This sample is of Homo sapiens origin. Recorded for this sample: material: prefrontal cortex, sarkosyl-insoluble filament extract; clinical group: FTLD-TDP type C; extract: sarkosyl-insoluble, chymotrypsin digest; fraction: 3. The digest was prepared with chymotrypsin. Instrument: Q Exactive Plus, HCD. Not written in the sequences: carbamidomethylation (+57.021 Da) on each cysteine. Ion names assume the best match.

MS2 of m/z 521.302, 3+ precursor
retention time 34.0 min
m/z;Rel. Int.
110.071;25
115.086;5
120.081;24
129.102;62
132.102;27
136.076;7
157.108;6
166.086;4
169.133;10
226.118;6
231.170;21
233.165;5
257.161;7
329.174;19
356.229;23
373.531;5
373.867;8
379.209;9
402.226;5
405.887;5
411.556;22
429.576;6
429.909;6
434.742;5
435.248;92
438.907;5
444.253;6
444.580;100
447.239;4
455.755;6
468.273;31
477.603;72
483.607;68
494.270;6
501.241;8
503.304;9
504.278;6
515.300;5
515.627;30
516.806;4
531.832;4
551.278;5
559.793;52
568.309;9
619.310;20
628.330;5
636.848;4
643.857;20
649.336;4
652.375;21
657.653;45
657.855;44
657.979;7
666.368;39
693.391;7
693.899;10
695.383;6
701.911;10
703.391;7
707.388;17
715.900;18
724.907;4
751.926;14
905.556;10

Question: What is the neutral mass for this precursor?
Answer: Evaluating 3 × (m/z − 1.00728) gives 1560.884 Da.

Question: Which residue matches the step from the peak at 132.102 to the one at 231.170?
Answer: Taking the difference yields 99.068, in agreement with valine (V), residue mass 99.068.

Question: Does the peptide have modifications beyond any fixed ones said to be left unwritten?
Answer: No modification to report.

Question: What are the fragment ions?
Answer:
* 132.102 = y1
* 231.170 = y2
* 905.556 = y8
* 703.391 = y12(2+)
* 501.241 = b4
* 329.174 = b5(2+)
* 455.755 = b7(2+)
* 504.278 = b8(2+)
* 568.309 = b9(2+)
* 666.368 = b11(2+)
* 715.900 = b12(2+)
* 447.239 = b7-17(2+)
* 559.793 = b9-17(2+)
* 657.855 = b11-17(2+)
* 707.388 = b12-17(2+)
* 515.300 = precursor-18(3+)
* 515.627 = precursor-17(3+)

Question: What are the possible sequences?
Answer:
1) RQSERPRPQPVVL - 99%

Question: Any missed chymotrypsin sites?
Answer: Zero missed sites.

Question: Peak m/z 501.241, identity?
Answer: m/z 501.241 is assigned as b4, that is, the first 4 residues (RQSE), charge 1+.

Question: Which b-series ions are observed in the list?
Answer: b4, b5, b7, b8, b9, b11 and b12.

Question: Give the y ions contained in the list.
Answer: y1, y2, y8 and y12.